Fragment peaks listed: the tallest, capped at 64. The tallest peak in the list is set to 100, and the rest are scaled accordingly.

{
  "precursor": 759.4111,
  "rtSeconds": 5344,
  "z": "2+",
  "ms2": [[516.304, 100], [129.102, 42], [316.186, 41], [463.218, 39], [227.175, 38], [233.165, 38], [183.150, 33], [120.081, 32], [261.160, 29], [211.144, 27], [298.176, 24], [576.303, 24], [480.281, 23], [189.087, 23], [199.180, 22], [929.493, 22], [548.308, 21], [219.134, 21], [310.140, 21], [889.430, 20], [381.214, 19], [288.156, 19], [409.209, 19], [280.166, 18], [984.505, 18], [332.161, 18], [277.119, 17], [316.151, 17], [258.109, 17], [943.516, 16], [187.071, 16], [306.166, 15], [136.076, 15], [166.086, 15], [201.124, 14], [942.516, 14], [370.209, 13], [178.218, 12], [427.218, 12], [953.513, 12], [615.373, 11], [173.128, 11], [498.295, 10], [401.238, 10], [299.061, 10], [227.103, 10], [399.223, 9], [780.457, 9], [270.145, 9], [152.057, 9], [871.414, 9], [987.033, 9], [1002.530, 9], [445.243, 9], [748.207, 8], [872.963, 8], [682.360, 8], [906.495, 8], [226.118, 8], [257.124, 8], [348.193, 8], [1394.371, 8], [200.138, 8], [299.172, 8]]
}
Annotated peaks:
120.081  imm F
201.124  y2-H2O
219.134  y2
233.165  a2
261.160  b2
280.166  int TVP-H2O
288.156  y3-H2O
298.176  int TVP
306.166  y3
316.151  int LSD
348.193  b3
399.223  int PLST
401.238  y4-H2O
427.218  int PETV
463.218  b4
498.295  y5-H2O
516.304  y5
548.308  a5
576.303  b5
615.373  y6
942.516  y9
943.516  y9+i
984.505  b9-H2O
First choice: FLSDIPETVPLSTV
Est. probability: 99%
Bond coverage: 8 of 13
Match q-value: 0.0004
Organism: Homo sapiens

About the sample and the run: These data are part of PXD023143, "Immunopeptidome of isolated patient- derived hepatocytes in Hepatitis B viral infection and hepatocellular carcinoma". The origin of the sample is Homo sapiens. The study maps HLA class I peptides presented by primary hepatocytes isolated from liver tissue of patients with HBV infection and/or hepatocellular carcinoma, to find HBV-derived and tumour-associated antigen peptides for immunotherapy. Hepatocytes from tumour-free and tumour tissues were isolated without perfusion, HLA-I complexes were immunoprecipitated, and the eluted peptides were identified by LC-MS/MS. Experimental condition: extract: HLA-I bound peptides (immunoprecipitation). These peptides were analyzed without prior protease digestion. The spectra come from Orbitrap Fusion Lumos, and fragmentation was by HCD.